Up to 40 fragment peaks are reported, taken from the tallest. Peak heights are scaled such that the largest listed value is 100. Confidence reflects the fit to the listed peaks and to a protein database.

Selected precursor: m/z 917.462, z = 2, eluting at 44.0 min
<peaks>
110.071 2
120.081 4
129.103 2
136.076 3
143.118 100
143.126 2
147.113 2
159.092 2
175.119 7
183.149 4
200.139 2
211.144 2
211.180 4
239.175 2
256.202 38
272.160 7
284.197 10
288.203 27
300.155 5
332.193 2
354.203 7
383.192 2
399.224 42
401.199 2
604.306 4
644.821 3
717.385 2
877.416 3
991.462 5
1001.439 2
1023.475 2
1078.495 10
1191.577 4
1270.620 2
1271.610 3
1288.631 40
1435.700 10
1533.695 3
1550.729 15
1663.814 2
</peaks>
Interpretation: [Carbamidomethyl]-IIDFPLSNC[Carbamidomethyl]INSDIR - highly likely
Mods: carbamidomethylation on the N-terminus and carbamidomethylation on C9 | Elemental formula: C79H128N22O26S | Calculated monoisotopic mass: 1832.9091 Da | Explained intensity: 88% | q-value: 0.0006 | Stretches of unproven order: N11-D13
Peak identities:
mz,ion
175.119,y(1)
288.203,y(2)
604.306,y(5)
717.385,y(6)
877.416,y(7)
991.462,y(8)
1078.495,y(9)
1191.577,y(10)
1288.631,y(11)
644.821,y(11)(2+)
1435.700,y(12)
1550.729,y(13)
1663.814,y(14)
284.197,b(2)
399.224,b(3)
1270.620,y(11)-18
1271.610,y(11)-17
1533.695,y(13)-17
143.118,a(1)
256.202,a(2)
183.149,internal-PL-28
211.144,internal-PL
120.081,immonium F

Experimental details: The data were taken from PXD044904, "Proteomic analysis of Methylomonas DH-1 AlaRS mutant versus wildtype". Sample source (organism): Methylomonas sp. Cell lysate proteins (100 µg) in TEAB reduced with DTT, alkylated with IAA, trypsin-digested, desalted on Oasis HLB; nanoLC on PepMap C18 50 cm, 130 min gradient; Q Exactive Plus positive mode, data-dependent top 12. The proteins were cleaved with trypsin. Instrument: Q Exactive Plus (fragmentation by HCD).